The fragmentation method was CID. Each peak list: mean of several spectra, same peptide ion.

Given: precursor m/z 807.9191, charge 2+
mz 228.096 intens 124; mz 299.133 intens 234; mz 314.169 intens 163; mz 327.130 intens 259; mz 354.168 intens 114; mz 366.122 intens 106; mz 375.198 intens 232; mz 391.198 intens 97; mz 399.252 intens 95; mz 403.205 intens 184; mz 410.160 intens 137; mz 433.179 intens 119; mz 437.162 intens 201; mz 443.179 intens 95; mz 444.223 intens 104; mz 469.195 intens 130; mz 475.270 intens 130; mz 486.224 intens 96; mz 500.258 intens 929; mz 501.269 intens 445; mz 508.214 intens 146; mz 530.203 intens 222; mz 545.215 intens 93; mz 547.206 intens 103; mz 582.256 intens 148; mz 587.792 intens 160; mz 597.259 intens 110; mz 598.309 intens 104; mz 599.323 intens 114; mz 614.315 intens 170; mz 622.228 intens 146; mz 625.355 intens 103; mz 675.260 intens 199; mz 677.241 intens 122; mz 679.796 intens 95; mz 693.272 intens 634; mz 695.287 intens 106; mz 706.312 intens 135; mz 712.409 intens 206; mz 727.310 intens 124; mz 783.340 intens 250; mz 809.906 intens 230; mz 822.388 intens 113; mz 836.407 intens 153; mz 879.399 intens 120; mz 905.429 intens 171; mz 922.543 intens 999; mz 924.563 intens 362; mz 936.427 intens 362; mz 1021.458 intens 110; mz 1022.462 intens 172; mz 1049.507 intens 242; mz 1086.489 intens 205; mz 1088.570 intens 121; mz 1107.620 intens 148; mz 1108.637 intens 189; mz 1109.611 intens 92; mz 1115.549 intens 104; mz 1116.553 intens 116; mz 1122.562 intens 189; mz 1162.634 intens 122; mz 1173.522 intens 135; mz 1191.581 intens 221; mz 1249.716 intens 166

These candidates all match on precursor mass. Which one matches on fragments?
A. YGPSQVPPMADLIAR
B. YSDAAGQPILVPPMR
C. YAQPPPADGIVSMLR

It's B: YSDAAGQPILVPPMR.

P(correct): 99%
Matched peaks: 922.543 -> y8 | 500.258 -> y4 | 693.272 -> b7 | 501.269 -> y4 isotope | 712.409 -> y6 | 437.162 -> b4 | 675.260 -> b7-H2O | 1108.637 -> y10 isotope | 403.205 -> y3 | 1249.716 -> y12 | 1107.620 -> y10 | 1116.553 -> b11 isotope | 354.168 -> internal AGQP | 599.323 -> y5 | 366.122 -> b3 | 1115.549 -> b11 | 547.206 -> b6-H2O | 625.355 -> y12^2